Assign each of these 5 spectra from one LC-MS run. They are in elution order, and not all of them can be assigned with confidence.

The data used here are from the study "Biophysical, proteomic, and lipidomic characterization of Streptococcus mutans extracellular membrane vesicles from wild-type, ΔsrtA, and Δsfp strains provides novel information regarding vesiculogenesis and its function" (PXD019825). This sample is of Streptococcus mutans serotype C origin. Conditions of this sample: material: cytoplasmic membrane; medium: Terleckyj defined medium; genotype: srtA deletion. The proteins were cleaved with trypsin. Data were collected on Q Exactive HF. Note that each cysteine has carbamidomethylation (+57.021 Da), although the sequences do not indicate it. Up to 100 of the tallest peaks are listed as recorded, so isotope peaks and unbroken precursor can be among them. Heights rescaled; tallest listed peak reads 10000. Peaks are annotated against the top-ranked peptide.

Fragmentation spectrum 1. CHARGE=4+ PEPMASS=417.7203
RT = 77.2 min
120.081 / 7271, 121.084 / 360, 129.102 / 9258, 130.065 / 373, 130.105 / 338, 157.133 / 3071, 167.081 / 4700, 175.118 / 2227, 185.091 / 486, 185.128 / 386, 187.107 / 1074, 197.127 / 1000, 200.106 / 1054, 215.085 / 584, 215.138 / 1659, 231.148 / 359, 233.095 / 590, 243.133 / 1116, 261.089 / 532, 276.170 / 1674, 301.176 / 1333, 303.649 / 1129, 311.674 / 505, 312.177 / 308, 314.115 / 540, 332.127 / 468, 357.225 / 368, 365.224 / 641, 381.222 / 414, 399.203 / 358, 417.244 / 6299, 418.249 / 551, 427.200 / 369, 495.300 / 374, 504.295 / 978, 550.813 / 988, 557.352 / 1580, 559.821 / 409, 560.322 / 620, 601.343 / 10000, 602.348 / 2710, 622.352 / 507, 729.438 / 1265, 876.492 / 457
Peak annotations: no ion series assigned
Best match: no peptide assigned

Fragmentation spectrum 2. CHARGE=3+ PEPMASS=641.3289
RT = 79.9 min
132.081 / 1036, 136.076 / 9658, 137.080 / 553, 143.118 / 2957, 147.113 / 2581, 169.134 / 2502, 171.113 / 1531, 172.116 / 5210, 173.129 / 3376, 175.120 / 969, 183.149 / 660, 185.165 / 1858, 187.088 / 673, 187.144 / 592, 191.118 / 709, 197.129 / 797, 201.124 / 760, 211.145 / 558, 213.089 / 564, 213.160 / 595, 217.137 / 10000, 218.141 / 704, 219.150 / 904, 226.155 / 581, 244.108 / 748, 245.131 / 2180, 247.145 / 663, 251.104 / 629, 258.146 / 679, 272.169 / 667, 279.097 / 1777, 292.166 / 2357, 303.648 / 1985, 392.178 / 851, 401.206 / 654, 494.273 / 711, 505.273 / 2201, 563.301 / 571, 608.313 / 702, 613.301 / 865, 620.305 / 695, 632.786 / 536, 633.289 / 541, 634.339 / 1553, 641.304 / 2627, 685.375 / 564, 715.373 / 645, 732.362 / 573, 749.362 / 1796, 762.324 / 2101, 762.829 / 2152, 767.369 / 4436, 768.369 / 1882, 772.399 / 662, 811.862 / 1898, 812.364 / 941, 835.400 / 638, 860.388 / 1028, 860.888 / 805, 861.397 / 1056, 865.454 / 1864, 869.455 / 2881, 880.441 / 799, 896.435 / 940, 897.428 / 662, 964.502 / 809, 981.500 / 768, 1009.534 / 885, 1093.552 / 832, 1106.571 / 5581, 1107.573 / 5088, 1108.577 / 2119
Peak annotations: no ion series assigned
Best match: unknown
Some peaks fit a peptide that may have been co-isolated: MLYNYKPIFDATSVEK (3+), giving y1 147.113, b2 245.131, y5 563.301, y6 634.339, y7 749.362, y8 896.435, y10 1106.571

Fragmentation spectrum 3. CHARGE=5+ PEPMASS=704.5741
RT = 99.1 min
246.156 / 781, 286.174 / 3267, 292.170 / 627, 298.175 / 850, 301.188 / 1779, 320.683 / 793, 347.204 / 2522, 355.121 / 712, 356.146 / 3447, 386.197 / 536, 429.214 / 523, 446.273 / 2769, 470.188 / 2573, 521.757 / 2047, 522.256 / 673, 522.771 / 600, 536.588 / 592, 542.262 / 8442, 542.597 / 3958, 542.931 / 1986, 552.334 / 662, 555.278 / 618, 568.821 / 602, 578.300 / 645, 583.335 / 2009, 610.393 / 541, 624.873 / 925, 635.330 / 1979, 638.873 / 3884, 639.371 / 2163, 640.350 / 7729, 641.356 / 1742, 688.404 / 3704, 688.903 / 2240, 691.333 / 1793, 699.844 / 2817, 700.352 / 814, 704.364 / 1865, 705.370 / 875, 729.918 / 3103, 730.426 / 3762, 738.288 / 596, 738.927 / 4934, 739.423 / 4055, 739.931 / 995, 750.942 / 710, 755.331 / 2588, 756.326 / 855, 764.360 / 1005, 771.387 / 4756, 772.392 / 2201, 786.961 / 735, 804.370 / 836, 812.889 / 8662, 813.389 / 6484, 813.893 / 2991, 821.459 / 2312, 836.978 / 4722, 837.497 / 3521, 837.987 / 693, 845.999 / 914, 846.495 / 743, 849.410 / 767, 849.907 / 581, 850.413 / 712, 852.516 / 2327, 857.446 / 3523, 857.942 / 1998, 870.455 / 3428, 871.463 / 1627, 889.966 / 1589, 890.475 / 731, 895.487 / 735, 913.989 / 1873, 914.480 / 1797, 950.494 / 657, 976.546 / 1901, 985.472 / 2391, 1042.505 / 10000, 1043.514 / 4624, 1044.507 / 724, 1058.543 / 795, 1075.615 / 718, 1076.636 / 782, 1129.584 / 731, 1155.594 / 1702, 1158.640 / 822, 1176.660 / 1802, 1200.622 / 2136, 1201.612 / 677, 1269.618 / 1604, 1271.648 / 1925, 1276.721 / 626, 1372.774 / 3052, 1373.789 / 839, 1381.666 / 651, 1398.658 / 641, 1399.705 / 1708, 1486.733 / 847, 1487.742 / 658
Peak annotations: no ion series assigned
Best match: unidentified

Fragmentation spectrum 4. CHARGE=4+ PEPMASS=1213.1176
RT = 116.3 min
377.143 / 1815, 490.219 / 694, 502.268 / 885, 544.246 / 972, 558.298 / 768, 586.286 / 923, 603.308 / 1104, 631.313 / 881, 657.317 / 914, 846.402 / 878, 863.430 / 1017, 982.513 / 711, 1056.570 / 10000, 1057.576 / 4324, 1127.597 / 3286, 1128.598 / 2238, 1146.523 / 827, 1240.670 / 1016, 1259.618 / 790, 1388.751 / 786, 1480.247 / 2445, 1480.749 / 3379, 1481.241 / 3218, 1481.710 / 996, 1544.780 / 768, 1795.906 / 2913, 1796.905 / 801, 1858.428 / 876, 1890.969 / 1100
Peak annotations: no ion series assigned
Best match: not identified

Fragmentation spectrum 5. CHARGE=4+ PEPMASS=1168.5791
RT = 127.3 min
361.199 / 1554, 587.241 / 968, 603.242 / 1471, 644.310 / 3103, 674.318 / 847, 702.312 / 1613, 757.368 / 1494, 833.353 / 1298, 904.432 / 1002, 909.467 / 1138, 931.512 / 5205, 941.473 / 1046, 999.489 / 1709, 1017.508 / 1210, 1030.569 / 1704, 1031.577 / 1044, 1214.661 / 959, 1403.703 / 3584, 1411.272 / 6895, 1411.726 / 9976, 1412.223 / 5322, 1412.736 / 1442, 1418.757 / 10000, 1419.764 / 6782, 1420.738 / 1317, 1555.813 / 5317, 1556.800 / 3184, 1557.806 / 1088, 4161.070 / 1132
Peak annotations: no ion series assigned
Best match: unidentified